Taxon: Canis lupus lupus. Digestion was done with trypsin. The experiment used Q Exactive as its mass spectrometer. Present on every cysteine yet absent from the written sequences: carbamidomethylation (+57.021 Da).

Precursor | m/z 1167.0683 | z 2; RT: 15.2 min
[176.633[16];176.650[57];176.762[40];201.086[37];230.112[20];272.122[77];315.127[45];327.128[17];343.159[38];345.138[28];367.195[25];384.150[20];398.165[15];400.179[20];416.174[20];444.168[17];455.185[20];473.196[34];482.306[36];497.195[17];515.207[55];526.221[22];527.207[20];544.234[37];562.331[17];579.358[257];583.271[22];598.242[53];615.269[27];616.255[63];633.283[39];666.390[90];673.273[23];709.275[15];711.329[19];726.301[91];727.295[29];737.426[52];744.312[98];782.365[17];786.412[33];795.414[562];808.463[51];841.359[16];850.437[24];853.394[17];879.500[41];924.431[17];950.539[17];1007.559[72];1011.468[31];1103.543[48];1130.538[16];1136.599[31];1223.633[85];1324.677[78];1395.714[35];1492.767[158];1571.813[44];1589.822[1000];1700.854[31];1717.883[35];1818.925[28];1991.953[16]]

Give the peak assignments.
y4: 482.306
y5: 579.358
y6: 666.390
y7: 737.426
y8: 808.463
y9: 879.500
y10: 950.539
y11: 1007.559
y12: 1136.599
y13: 1223.633
y14: 1324.677
y15: 1395.714
y16: 1492.767
y17: 1589.822
y17++: 795.414
y18: 1717.883
y19: 1818.925
b2: 201.086
b3: 272.122
b4: 343.159
b5: 400.179
b6: 515.207
b7: 616.255
b8: 744.312
b9: 841.359
y5-NH3: 562.331
y17-H2O: 1571.813
y17-H2O++: 786.412
y18-NH3: 1700.854
y18-H2O++: 850.437
b6-H2O: 497.195
b7-H2O: 598.242
b8-H2O: 726.301
int TQ: 230.112
int AAGD: 315.127
int DTQ-H2O: 327.128
int DTQ: 345.138
int PPAT: 367.195
int PPATSE: 583.271

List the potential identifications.
#1 AEAAGDTQPPATSEGAAAASPPPLR - almost certain, 99%